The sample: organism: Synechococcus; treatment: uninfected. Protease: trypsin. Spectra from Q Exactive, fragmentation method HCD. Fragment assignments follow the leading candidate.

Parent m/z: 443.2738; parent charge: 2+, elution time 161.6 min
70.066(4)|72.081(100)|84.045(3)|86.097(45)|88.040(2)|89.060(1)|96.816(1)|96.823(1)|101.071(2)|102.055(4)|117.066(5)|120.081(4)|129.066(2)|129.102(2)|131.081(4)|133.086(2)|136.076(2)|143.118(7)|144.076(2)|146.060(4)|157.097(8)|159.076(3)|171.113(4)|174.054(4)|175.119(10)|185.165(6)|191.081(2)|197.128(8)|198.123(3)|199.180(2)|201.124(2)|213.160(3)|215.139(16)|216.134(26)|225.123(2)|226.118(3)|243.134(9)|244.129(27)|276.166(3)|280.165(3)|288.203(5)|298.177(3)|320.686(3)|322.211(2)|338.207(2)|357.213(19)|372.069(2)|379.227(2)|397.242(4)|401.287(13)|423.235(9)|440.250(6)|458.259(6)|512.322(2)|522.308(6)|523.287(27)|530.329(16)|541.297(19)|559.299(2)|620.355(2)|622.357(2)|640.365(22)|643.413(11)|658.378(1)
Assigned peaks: 86.097 = imm(L/I) | 530.329 = y4 | 215.139 = a2 | 401.287 = y3 | 643.413 = y5 | 175.119 = y1 | 243.134 = b2 | 288.203 = y2 | 102.055 = a1 | 84.045 = imm(E-H2O) | 225.123 = b2-H2O | 512.322 = y4-H2O | 338.207 = b3-H2O | 322.211 = y5++
Interpretation: ELLELLR
Probability correct: 98%
Other candidates: none close
Modifications: none
Molecular formula: C40H72N10O12
Explained intensity: 27%
Order taken from the database: E1-L2